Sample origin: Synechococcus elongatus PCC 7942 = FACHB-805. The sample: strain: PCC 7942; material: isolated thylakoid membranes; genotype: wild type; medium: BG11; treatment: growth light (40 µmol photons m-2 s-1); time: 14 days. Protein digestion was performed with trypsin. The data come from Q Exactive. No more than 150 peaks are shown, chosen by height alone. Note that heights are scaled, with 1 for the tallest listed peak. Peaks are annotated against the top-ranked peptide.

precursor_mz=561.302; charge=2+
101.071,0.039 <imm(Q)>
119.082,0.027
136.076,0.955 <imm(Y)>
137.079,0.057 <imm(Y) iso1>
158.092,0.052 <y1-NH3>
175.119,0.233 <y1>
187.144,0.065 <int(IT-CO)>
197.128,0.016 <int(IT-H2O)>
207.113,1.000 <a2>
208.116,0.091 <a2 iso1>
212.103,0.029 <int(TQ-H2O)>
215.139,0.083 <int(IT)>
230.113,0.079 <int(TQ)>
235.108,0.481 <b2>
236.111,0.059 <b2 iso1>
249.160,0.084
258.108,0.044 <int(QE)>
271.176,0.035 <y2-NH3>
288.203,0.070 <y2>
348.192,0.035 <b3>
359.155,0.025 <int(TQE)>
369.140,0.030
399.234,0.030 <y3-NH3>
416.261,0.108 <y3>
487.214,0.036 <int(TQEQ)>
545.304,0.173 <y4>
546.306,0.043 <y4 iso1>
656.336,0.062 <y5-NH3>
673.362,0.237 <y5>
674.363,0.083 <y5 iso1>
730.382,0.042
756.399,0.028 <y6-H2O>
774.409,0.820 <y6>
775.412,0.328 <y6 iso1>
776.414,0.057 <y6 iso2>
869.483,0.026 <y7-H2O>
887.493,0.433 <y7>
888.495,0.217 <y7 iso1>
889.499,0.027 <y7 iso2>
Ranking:
1. AYITQEQIR (almost certain)
Chemical formula: C49H80N14O16
Cleavages seen: 7 of 8
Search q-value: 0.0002
Precursor neutral mass: 1120.589 Da
Order taken from the database: A1-Y2